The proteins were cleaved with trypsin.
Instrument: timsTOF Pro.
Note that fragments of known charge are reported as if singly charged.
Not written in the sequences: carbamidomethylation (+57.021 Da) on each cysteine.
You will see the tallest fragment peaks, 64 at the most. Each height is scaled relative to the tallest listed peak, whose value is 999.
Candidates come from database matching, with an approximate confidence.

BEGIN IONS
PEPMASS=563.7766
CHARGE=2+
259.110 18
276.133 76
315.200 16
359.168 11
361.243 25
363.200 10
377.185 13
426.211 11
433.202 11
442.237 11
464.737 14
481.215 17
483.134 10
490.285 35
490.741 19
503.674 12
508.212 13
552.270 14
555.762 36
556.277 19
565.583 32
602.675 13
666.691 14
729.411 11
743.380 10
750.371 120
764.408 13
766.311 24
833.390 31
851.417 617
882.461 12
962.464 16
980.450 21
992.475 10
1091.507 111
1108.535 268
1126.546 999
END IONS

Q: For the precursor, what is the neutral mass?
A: Using (m/z − 1.00728) × 2, the mass is 1125.539 Da.

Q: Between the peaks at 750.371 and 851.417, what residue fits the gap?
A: The residue matching the gap of 101.046 is threonine (T), residue mass 101.048.

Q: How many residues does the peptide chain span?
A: 8 amino acid residues.

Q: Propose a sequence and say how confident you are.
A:
1) FQTMEEK(+86.04)K (fairly high)

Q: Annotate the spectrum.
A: 361.243 y2+ | 490.285 y3+ | 750.371 y5+ | 851.417 y6+ | 426.211 y6++ | 276.133 b2+ | 377.185 b3+ | 508.212 b4+ | 766.311 b6+ | 980.450 b7+ | 962.464 y7-NH3+ | 259.110 b2-NH3+ | 359.168 b3-H2O+ | 1126.546 parent+

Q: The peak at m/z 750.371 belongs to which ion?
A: m/z 750.371 is y5+: the last 5 residues (MEEKK), charge 1+.